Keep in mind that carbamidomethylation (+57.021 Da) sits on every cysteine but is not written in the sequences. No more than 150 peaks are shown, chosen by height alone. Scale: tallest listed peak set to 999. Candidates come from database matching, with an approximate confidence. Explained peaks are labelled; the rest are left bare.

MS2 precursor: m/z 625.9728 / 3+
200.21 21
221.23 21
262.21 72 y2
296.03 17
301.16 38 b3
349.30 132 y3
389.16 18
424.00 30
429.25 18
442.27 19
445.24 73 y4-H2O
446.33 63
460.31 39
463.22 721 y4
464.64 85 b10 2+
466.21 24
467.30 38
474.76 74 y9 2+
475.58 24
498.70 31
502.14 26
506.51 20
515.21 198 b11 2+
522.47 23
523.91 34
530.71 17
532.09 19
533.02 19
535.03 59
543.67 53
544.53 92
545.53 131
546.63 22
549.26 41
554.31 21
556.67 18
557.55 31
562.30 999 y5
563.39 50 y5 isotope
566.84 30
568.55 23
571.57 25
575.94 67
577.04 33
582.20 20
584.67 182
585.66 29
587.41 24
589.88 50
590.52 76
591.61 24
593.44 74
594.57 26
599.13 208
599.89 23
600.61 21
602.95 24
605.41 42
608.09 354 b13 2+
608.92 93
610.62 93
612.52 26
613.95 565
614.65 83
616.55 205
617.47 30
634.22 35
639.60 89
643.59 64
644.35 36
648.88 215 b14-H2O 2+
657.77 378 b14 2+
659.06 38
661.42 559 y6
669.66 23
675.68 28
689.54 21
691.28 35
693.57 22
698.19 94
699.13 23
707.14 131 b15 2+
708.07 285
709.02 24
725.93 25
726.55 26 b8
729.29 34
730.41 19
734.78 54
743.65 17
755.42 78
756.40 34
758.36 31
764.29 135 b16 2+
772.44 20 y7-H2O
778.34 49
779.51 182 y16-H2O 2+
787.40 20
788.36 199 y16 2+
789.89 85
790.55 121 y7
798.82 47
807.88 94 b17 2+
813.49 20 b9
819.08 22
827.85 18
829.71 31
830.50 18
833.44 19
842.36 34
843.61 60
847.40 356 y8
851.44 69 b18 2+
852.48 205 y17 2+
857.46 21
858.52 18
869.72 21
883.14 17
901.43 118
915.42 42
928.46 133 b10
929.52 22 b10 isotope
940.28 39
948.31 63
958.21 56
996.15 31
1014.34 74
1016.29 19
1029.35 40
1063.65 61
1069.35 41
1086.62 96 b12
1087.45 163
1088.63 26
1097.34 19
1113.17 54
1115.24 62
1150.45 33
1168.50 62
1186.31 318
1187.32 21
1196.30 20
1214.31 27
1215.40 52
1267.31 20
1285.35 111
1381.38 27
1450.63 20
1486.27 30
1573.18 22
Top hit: TAKPPGSSSDTGEVVNSSR 99%
Mods: none
Elemental formula: C75H126N24O32
Intensity explained: 48%

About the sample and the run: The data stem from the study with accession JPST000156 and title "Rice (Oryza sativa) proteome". The sample was obtained from Oryza sativa. Recorded for this sample: material: undifferentiated cultured cells; extract: tryptic digest; fraction: SCX fraction 2. The protein sample was treated with trypsin for digestion. The spectra were recorded on LTQ Orbitrap. Fragment m/z values are accurate only to about 0.5.